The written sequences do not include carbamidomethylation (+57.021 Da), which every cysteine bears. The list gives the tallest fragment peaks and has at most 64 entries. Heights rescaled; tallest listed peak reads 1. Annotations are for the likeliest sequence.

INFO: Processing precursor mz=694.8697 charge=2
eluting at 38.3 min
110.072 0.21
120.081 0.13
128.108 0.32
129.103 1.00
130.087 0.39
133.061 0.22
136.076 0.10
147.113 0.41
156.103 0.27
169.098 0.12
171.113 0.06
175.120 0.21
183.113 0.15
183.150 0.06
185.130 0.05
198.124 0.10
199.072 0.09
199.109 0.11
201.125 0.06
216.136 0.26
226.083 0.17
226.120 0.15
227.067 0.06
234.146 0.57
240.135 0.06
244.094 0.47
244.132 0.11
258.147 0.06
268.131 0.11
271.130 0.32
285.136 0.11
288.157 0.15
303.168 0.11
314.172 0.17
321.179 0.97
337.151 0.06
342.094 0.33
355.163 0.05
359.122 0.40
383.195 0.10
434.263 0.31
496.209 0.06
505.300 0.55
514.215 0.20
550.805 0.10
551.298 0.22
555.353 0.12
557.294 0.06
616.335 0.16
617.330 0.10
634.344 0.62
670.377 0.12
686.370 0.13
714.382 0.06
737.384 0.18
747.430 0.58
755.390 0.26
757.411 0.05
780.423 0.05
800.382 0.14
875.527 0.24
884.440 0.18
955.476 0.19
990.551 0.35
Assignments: a1 (128.108) | y1-18 (129.103) | y1-17 (130.087) | y1 (147.113) | b1 (156.103) | LS-18 internal (183.113) | AL internal (185.130) | LS internal (201.125) | y2-18 (216.136) | y2 (234.146) | DQ internal (244.094) | DK internal (244.132) | b2 (271.130) | LSS internal (288.157) | y3-18 (303.168) | IEA internal (314.172) | y3 (321.179) | DQD internal (359.122) | y4 (434.263) | b4-18 (496.209) | y5 (505.300) | b4 (514.215) | y10-18(2+) (550.805) | y10-17(2+) (551.298) | y6-18 (616.335) | y6 (634.344) | b6-18 (737.384) | y7 (747.430) | b6 (755.390) | y8 (875.527) | b7 (884.440) | b8 (955.476) | y9 (990.551)
Top hit: (+42.01)-LDQDKIEALSSK
Reliability: high, 99%
Modifications: acetylation on the N-terminus; Precursor mass error: +3.9 ppm; From protein: TNF receptor-associated factor 2 (TRAF2, Q12933); Taxon: Homo sapiens; Residues whose order the peaks leave open: none

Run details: The sample derives from Homo sapiens. The protease used was trypsin. The fragments were produced by HCD.